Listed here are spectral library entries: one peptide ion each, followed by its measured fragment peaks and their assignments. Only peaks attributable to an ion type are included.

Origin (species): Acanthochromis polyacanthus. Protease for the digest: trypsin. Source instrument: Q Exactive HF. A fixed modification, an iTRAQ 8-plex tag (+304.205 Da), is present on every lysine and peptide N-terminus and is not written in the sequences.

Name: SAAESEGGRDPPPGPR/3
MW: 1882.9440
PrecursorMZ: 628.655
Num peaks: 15
175.119 15 y1
255.146 6 y2-NH3
272.172 6 y2
386.178 5 internal-GGRD
392.241 4 b1
409.217 4 y4-NH3
426.248 6 y4
463.279 6 b2
523.295 5 y5
534.313 5 b3
603.327 3 y6-NH3
611.305 3 y12++
620.351 100 y6
632.807 11 b10++
663.359 5 b4
Confidence: confident

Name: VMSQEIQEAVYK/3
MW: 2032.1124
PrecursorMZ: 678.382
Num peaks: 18
101.071 16 immonium Q
102.056 15 immonium E
136.076 59 immonium Y
305.211 32 tag ion
311.136 7 internal-QEA-H2O
329.146 10 internal-QEA
345.142 6 internal-SQE
404.279 43 b1
451.316 100 y1
535.321 22 b2
614.380 55 y2
622.352 6 b3
713.451 19 y3
732.401 6 b4-H2O
750.408 20 b4
784.486 12 y4
879.452 52 b5
992.543 23 b6
Confidence: probable

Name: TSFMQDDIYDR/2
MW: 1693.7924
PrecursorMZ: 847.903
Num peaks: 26
112.087 8 immonium R-NH3
136.076 12 immonium Y
158.093 9 y1-NH3
175.119 100 y1
273.119 7 y2-NH3
290.147 5 y2
305.210 17 tag ion
359.121 4 internal-QDD
406.257 19 b1
436.185 8 y3-NH3
453.210 9 y3
490.158 4 internal-MQDD
493.292 9 b2
566.293 49 y4
612.365 4 a3
622.343 7 b3-H2O
640.361 9 b3
681.321 31 y5
771.401 7 b4
796.347 4 y6
924.410 5 y7
1014.487 7 b6
1055.448 11 y8
1129.512 18 b7
1202.511 6 y9
1289.542 17 y10
Confidence: confident